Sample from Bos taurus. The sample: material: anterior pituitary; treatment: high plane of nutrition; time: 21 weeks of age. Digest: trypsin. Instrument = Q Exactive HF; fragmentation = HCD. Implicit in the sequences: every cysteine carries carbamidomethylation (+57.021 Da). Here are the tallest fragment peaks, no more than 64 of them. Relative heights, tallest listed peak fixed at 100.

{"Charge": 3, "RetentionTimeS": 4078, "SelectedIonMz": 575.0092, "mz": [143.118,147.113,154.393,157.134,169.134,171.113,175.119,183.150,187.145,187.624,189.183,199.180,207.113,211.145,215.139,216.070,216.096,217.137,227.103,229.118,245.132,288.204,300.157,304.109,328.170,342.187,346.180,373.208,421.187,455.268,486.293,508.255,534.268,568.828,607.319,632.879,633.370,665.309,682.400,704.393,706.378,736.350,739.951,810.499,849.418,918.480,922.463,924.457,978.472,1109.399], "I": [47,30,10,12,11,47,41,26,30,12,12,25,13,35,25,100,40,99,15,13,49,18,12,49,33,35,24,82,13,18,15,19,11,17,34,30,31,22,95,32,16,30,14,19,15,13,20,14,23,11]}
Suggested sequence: MLTLPLMLKPGKPAGR
Assignment confidence: 90%
Calculated monoisotopic mass: 1722.0048 Da
Precursor mass error: +0.5 ppm
Backbone bonds with an ion: 6 of 15
From protein: Copine-1 (CPNE1, Q08DB4)
Residues: 109-124
Measured neutral mass: 1722.006 Da
Order not shown by the fragments: M1-L2, P5-L8, P10-G15
Peak identities: 175.119 y1 | 217.137 a2 | 245.132 b2 | 328.170 b3-H2O | 342.187 internal-PLM | 346.180 b3 | 455.268 internal-LPLM | 632.879 y12++ | 682.400 y7 | 739.951 y14++ | 810.499 y8
Further peaks fit a co-eluting peptide: AVELAMIMDR (2+, m/z 574.79): 171.113 b2 | 300.157 b3 | 421.187 y3 | 534.268 y4 | 665.309 y5 | 736.350 y6 | 978.472 y8